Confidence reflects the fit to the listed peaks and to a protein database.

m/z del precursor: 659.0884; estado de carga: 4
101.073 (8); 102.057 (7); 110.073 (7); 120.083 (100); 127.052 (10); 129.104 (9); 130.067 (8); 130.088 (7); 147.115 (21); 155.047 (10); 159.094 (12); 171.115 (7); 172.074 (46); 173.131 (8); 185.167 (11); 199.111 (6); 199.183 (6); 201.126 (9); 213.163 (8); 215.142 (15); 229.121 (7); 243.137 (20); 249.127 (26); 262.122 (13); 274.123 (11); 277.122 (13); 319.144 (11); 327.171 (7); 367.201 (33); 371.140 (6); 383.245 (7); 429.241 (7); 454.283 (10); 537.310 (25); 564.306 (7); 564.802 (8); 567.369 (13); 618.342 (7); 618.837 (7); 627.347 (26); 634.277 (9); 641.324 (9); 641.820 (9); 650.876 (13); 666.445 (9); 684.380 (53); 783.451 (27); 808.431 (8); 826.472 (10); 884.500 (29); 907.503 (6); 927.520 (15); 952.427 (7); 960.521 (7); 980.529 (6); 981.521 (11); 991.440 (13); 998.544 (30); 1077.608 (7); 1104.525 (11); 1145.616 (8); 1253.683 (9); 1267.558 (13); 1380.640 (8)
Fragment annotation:
y1: 147.115
y3: 383.245
y4: 454.283
y5: 567.369
y6: 666.445
y7: 826.472
y8: 927.520
y11: 1253.683
y11^2+: 627.347
b2: 277.122
b7: 952.427
b9: 1267.558
b9^2+: 634.277
b10: 1380.640
y1-18: 129.104
y1-17: 130.088
y11-18^2+: 618.342
y11-17^2+: 618.837
a2: 249.127
internal-PTQ: 327.171
imm(Q): 101.073
imm(E): 102.057
imm(H): 110.073
imm(F): 120.083
imm(W): 159.094
ID: FEDFRQEWEIPTQTC[+57.0215]VLAHVK (confidence 99%)
Modified residues: carbamidomethylation on C15
Molecular formula: C119H177N31O35S
Error: +19.0 ppm
Intensity explained: 40%
Bonds covered: 11 of 20
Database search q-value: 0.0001
Taxon: Carnobacterium maltaromaticum
Residues whose order the peaks leave open: F1-E2, D3-E7, W8-E9, P11-Q13, H19-V20
Likely interfering peptide: GNFNTVFGIGYK (2+), giving b2 172.074, b3 319.144, y3 367.201, y5 537.310, y6 684.380, y7 783.451, y8 884.500, y9 998.544, y10 1145.616

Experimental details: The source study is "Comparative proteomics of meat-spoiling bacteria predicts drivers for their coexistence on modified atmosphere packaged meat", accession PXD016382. The digesting enzyme was trypsin. The fragmentation method was HCD, and the measurements were made on Q Exactive HF-X.